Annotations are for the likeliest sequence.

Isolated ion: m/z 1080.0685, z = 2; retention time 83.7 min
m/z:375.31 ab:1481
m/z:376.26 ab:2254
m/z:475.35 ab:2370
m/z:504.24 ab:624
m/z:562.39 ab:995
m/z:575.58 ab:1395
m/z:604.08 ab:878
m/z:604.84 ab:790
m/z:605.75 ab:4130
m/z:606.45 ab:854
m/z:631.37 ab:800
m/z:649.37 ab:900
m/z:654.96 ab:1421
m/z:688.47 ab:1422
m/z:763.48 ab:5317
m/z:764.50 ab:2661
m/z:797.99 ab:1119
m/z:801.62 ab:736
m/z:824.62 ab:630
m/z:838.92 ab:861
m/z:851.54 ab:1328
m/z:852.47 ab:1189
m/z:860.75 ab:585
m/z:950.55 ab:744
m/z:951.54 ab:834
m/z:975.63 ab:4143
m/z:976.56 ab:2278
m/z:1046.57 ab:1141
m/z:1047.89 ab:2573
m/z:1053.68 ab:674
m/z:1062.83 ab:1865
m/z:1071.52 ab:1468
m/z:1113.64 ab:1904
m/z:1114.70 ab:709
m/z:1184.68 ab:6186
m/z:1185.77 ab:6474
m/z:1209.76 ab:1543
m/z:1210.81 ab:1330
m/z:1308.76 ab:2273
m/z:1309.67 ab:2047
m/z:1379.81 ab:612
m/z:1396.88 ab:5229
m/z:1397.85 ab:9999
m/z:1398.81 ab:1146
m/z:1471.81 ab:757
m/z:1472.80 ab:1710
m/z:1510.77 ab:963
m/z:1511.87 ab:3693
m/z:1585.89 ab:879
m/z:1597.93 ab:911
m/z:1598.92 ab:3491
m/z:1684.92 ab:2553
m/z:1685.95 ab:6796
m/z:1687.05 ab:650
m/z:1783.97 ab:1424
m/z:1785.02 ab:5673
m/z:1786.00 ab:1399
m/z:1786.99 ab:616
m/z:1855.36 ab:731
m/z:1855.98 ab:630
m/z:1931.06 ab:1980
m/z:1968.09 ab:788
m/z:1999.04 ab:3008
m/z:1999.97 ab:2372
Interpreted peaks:
375.31	y3 +SIR
504.24	y4 +E
688.47	y6 +LA
851.54	y7 +Y
950.55	y8 +V
1113.64	y9 +Y
1184.68	y10 +A
1396.88	y12 +PD
1510.77	y13 +N
1597.93	y14 +S
1684.92	y15 +S
1783.97	y16 +V
376.26	b1 +[TMTpro]-A
475.35	b2 +V
562.39	b3 +S
649.37	b4 +S
763.48	b5 +N
975.63	b7 +PD
1046.57	b8 +A
1209.76	b9 +Y
1308.76	b10 +V
1471.81	b11 +Y
1785.02	b14 +LAE
1379.81	y12-NH3
631.37	b4-H2O
1968.09	b16-NH3
764.50	b5 iso1
976.56	b7 iso1
1114.70	y9 iso1
1210.81	b9 iso1
1309.67	b10 iso1
1786.00	b14 iso1
Rank 1: [TMTpro]-AVSSNPDAYVYLAESIR
ID confidence: near certain, 99%
Modifications: a TMTpro tag on the N-terminus
Chemical formula: C90[13C]7H152N22[15N]2O31
Intensity explained: 49%
Cleavages seen: 12 of 16
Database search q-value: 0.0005
Protein match: Demethylmenaquinone methyltransferase (menG, A0A5P2AWF8)
Residues: 176-192
Measured neutral mass: 2158.122 Da

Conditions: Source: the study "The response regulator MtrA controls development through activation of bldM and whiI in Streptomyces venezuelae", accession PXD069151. This one is from Streptomyces venezuelae. Experimental condition: strain: NRRL B-65442; material: mycelium from agar colonies; time: 5 days; mixed channels: wild type and mtrA deletion, each on MYM agar and R2YE agar; genome: NZ_CP018074.1. Digestion of the proteins employed trypsin. Mass spectrometer: Orbitrap Eclipse. Fragmentation method: CID. Fragment m/z values are accurate only to about 0.5.